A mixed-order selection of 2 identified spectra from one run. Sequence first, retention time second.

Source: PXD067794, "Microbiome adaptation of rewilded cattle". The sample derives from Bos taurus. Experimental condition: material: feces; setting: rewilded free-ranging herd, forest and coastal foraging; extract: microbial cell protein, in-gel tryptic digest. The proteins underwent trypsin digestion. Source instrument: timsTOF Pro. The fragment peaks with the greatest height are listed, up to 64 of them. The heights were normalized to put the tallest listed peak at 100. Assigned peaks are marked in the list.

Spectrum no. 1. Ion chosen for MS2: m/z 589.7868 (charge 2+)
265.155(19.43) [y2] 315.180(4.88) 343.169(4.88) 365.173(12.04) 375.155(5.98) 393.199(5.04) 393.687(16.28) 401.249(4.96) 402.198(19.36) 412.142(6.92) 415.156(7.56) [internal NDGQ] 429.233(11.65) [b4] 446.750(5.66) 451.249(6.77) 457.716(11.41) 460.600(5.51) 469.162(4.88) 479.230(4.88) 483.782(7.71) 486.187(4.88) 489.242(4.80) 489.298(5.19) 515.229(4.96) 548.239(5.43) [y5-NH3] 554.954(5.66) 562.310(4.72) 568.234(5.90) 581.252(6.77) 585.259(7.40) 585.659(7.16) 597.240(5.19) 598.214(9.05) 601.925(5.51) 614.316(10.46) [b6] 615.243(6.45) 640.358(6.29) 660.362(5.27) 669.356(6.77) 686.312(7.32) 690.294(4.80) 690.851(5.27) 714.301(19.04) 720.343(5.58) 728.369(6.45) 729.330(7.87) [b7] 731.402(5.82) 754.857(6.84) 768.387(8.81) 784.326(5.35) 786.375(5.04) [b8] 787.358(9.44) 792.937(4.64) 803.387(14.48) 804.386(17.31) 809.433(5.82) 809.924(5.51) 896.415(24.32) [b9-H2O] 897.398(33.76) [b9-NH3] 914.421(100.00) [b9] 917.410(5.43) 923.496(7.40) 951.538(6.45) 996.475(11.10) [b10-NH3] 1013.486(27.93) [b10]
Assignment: ISVEANDGQVF
Certainty: 99%
tR = 46.7 min

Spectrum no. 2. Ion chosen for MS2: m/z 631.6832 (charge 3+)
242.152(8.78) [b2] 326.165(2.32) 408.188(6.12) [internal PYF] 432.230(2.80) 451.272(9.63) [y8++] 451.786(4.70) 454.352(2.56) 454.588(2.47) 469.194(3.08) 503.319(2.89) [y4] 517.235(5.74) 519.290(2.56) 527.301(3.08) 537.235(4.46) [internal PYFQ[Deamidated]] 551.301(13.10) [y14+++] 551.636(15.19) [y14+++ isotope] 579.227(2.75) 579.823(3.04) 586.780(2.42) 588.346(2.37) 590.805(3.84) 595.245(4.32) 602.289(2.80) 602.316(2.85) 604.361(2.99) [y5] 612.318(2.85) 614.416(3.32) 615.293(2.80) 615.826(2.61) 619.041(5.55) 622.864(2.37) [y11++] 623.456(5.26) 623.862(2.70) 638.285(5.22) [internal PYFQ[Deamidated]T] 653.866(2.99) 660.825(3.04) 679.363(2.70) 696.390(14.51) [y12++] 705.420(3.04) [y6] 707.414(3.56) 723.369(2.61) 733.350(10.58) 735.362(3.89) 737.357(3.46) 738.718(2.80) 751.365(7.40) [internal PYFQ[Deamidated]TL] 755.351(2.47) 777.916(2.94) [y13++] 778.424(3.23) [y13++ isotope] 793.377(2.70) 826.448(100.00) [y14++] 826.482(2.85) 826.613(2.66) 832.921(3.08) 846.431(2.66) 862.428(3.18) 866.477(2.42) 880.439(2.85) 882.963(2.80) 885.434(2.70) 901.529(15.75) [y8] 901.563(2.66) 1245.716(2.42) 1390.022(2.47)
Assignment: LQPYFQ[Deamidated]TLPVTTKLDK
Certainty: 95%
tR = 54.5 min